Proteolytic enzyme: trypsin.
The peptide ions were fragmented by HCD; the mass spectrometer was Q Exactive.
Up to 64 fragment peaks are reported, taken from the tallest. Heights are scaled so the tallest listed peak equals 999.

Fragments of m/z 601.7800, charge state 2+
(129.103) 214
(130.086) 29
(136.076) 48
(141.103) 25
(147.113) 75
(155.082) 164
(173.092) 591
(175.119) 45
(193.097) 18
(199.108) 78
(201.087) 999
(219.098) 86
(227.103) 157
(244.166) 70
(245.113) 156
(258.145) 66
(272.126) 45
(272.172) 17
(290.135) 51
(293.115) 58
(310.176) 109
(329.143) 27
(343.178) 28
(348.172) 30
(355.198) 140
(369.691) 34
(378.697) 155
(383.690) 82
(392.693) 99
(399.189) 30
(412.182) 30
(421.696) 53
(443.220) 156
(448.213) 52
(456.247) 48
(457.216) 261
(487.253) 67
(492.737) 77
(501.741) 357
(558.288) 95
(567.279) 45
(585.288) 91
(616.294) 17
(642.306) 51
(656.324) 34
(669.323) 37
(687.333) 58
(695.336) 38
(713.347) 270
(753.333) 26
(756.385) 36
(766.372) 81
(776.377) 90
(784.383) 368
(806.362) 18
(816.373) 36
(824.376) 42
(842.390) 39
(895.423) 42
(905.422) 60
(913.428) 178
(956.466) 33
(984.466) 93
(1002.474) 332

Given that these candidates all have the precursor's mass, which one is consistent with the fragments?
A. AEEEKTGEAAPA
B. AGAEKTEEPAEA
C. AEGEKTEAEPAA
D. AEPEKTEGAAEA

D, i.e. AEPEKTEGAAEA. b and y ion matches: 5 for A, 10 for B, 6 for C and 14 for D.

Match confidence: probable
Fragment assignments: {"173.092": "a2", "199.108": "int EP-CO", "201.087": "b2", "219.098": "y2", "227.103": "int EP", "258.145": "int EK", "272.126": "y3-H2O", "290.135": "y3", "329.143": "int EGAA", "355.198": "int PEK", "421.696": "b8 2+", "448.213": "b9-H2O 2+", "456.247": "int PEKT", "457.216": "b9 2+", "492.737": "b10 2+", "501.741": "y10 2+", "585.288": "int PEKTE", "642.306": "int PEKTEG", "656.324": "b6", "776.377": "y8", "824.376": "b8-H2O", "842.390": "b8", "895.423": "b9-H2O", "905.422": "y9", "913.428": "b9", "956.466": "a10", "984.466": "b10", "1002.474": "y10"}